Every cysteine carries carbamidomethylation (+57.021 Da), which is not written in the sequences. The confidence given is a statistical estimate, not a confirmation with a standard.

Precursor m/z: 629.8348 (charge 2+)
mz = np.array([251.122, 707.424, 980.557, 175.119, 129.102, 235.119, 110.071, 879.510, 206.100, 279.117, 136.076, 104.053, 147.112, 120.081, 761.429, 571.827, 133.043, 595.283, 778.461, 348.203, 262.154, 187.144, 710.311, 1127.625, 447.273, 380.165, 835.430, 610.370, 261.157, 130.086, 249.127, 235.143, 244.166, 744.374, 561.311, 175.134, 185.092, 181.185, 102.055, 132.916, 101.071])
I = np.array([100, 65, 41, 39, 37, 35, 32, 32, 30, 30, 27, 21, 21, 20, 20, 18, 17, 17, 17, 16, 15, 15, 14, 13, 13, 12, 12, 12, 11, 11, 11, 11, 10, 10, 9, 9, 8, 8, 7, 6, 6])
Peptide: MFTTAPHLVNK (confidence 0.99)
Mods: none
Calculated mass: 1257.6540 Da
Error: +0.8 ppm
Explained intensity: 67%
Backbone bonds with an ion: 8 of 10
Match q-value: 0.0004
Protein match: Ceruloplasmin (LOC113918504, A0A6J2CL08)
Protein positions: 599-609
Neutral mass: 1257.655 Da
Assigned peaks: y1 147.112, y2 261.157, y5 610.370, y6 707.424, y7 778.461, y8 879.510, y9 980.557, y10 1127.625, b2 279.117, b3 380.165, y1-H2O 129.102, y1-NH3 130.086, y7-NH3 761.429, a2 251.122, int. PH 235.119, int. FT 249.127, int. PHL 348.203, int. PHLV 447.273, imm(M) 104.053, imm(H) 110.071, imm(F) 120.081

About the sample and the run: The sample comes from Zalophus californianus. Experimental condition: material: plasma, undepleted. The peptides come from proteins digested with trypsin. Spectrometer: Orbitrap Fusion Lumos.